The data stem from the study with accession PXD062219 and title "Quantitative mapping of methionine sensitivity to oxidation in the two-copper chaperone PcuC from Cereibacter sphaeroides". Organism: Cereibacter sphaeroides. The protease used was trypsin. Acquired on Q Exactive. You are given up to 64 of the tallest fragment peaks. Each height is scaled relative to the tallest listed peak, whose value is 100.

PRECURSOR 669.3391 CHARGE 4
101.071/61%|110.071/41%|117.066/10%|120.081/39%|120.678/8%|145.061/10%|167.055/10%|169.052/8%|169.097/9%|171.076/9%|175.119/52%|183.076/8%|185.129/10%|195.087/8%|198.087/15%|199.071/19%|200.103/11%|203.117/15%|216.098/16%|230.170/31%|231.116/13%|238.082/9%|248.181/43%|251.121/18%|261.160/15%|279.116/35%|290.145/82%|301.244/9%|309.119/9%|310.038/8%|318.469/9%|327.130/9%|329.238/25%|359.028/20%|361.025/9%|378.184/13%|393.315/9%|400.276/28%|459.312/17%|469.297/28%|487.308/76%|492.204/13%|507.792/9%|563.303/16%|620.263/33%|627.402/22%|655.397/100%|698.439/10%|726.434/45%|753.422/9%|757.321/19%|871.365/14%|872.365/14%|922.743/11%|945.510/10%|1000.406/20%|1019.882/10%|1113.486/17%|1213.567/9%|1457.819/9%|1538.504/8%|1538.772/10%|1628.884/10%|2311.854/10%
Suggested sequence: [+229.1629]-VASPAAQSGAIFMVIENHGASDDR selected as M+2 (0.99)
Mods: a TMT 6/10/11-plex tag on the N-terminus
Monoisotopic mass: 2671.3227 Da
Share of listed intensity explained: 75%
Bond coverage: 13 of 23
Species: Cereibacter sphaeroides
Residues whose order the peaks leave open: P4-A5, Q7-V14, G19-A20, S21-D22
Ion assignments: y1 +R 175.119; y2 +D 290.145; y4 +SD 492.204; y6 +GA 620.263; y7 +H 757.321; y8 +N 871.365; y9 +E 1000.406; y10 +I 1113.486; b1 +[+229.1629]-V 329.238; b2 +A 400.276; b3 +S 487.308; b5 +PA 655.397; b6 +A 726.434; b3-18 469.297; a1 301.244; a3 459.312; a5 627.402; a6 698.439; int(SG-28) 117.066; int(SG) 145.061; int(PA) 169.097; int(AI) 185.129; int(HG) 195.087; int(QS-18) 198.087; int(AQ) 200.103; int(QS) 216.098; int(MV) 231.116; int(FM-28) 251.121; int(IF) 261.160; int(FM) 279.116; int(FMV) 378.184; Q immonium 101.071; H immonium 110.071; F immonium 120.081; cleaved tag 230.170; y8 iso1 872.365